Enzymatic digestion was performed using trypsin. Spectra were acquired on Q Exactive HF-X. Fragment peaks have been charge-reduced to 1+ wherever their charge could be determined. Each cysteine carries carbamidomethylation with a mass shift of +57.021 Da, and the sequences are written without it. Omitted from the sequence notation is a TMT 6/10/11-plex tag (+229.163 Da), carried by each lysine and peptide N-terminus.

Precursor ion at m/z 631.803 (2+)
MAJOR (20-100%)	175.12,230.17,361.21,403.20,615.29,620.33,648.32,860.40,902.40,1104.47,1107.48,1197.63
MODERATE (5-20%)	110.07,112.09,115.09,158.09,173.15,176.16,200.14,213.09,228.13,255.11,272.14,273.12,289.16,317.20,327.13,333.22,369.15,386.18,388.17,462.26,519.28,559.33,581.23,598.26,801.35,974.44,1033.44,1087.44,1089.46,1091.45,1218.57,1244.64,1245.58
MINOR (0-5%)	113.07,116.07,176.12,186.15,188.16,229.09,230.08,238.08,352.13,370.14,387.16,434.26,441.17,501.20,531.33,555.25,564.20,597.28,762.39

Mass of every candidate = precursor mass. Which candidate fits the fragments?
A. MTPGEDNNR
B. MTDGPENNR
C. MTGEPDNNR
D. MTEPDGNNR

MTGEPDNNR, labeled C. Number of matched b and y ions: 9 for A, 9 for B, 12 for C and 9 for D.

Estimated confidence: 99%
Peak labels: R-NH3 immonium at 112.09; y1-NH3 at 158.09; y1 at 175.12; int PD at 213.09; int NN at 229.09; int DN at 230.08; cleaved tag at 230.17; y2-NH3 at 272.14; y2 at 289.16; int PDN at 327.13; a1 at 333.22; b1 at 361.21; y3-NH3 at 386.18; y3 at 403.20; a2 at 434.26; int PDNN at 441.17; b2 at 462.26; y4-NH3 at 501.20; b3 at 519.28; y5-H2O at 597.28; y5-NH3 at 598.26; y5 at 615.29; a4 at 620.33; b4 at 648.32; y7 at 801.35; b6 at 860.40; y8 at 902.40; b7 at 974.44